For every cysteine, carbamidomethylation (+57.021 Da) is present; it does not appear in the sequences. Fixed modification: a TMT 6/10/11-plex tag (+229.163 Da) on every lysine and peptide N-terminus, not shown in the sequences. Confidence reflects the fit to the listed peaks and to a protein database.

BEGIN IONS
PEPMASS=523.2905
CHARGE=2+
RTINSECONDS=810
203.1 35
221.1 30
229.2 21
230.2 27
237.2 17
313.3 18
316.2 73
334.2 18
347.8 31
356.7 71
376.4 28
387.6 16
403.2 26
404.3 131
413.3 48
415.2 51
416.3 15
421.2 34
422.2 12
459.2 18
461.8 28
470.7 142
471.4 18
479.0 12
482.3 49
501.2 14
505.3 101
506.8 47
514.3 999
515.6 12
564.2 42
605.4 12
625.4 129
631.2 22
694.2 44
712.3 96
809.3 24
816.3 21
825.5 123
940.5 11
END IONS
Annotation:
y(2): 221.1
y(4): 421.2
y(6): 631.2
b(2): 415.2
b(4): 625.4
b(5): 712.3
b(6): 825.5
y(2)-H2O: 203.1
y(3)-H2O: 316.2
y(4)-H2O: 403.2
prec-H2O++: 514.3
b(2) 13C: 416.3
y(4) 13C: 422.2
Assignment: ANPLSLDS (prob. 0.99)
Modified residues: only the fixed ones | Chemical formula: C42[13C]4H77N10[15N]O16 | Calculated monoisotopic mass: 1044.5654 Da | Bond coverage: 4 of 7 | Species: Homo sapiens | Measured neutral mass: 1044.566 Da | Order not fixed by the main ion series: A1-N2, P3-L4, D7-S8

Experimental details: The biological source of the sample is Homo sapiens. Conditions of this sample: material: cells (streptavidin-enriched proximity-labeled proteins); genotype: doxycycline-inducible AT1R-APEX overexpression; extract: biotin-streptavidin enrichment; method: TMT multiplexed labeling, Orbitrap. Protease used: trypsin. Fragmented using CID. Fragments were measured at unit resolution, so match them within 0.5 m/z.